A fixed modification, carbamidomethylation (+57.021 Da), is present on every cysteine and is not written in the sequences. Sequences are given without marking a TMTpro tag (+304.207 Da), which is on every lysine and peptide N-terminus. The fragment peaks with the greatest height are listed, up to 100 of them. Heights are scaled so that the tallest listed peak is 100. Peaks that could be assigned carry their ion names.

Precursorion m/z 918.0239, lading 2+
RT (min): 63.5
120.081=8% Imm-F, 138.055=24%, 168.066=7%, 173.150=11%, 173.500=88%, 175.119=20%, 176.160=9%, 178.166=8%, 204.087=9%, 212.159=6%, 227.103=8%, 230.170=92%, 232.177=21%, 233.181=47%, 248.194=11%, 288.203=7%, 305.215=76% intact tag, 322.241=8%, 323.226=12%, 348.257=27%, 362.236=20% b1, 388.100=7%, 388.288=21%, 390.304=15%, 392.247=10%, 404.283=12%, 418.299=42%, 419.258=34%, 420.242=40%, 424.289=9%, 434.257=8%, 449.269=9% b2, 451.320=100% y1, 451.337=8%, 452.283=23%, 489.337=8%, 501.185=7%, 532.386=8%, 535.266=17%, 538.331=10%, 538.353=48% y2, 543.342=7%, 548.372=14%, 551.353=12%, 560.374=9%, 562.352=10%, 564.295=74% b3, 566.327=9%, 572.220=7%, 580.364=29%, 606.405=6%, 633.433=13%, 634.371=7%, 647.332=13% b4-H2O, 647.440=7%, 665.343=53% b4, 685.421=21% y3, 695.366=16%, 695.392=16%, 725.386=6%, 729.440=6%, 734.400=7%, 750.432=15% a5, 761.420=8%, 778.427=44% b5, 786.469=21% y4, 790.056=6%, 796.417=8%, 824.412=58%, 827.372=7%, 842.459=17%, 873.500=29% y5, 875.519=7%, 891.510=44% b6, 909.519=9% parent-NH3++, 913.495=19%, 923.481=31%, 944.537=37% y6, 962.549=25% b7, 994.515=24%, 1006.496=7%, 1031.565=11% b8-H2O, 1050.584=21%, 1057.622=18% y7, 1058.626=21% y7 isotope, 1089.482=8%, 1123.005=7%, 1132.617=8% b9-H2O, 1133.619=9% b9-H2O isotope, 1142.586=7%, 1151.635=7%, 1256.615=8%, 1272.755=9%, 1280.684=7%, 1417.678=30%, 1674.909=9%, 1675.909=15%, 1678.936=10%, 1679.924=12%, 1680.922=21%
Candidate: GSDTILASTFSK
Probability correct: 99%
Next best: n/a
Monoisotopic mass: 1834.0333 Da; Error: -0.0 ppm; Backbone bonds with an ion: 11 of 11; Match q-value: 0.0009; Protein's organism: Rattus norvegicus; Observed mass: 1834.033 Da

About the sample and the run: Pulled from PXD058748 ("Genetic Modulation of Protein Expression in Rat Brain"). Origin (species): Rattus norvegicus. Experimental condition: material: whole brain. Proteins were digested with trypsin. Spectra were recorded on Orbitrap Fusion using HCD fragmentation.